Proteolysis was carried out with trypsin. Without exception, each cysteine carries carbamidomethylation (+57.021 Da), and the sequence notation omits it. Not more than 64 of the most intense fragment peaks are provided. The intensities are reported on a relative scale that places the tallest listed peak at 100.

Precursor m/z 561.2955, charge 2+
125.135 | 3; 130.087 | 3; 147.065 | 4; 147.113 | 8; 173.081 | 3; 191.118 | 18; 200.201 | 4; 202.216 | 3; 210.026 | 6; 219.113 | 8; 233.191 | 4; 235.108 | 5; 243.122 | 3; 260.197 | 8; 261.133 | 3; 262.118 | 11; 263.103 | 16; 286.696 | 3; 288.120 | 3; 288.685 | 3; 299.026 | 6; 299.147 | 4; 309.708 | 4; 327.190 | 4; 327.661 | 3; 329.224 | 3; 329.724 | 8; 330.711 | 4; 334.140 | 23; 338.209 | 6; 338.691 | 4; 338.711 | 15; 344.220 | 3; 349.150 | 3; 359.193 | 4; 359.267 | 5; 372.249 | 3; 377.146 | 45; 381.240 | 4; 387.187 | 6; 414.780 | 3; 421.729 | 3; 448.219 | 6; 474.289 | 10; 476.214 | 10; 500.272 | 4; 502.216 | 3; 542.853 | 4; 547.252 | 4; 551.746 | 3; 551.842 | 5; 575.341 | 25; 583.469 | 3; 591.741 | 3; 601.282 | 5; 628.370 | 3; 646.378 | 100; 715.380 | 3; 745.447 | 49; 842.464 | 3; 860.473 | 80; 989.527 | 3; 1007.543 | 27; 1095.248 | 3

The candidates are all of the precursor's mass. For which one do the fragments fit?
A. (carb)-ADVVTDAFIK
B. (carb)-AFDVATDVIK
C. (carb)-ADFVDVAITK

(carb)-AFDVATDVIK (B). Totals of matched b and y ions: 3 for A, 13 for B and 6 for C.

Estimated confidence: 85%
Annotation: 646.38 -> y6 | 860.47 -> y8 | 745.45 -> y7 | 377.15 -> b3 | 1007.54 -> y9 | 575.34 -> y5 | 263.10 -> internal-FD | 262.12 -> b2 | 474.29 -> y4 | 476.21 -> b4 | 147.11 -> y1 | 260.20 -> y2 | 448.22 -> a4 | 387.19 -> internal-DVAT | 235.11 -> internal-FD-CO | 359.27 -> y3 | 547.25 -> b5 | 989.53 -> y9-H2O | 288.12 -> internal-ATD | 349.15 -> a3 | 628.37 -> y6-H2O | 130.09 -> y1-NH3 | 842.46 -> y8-H2O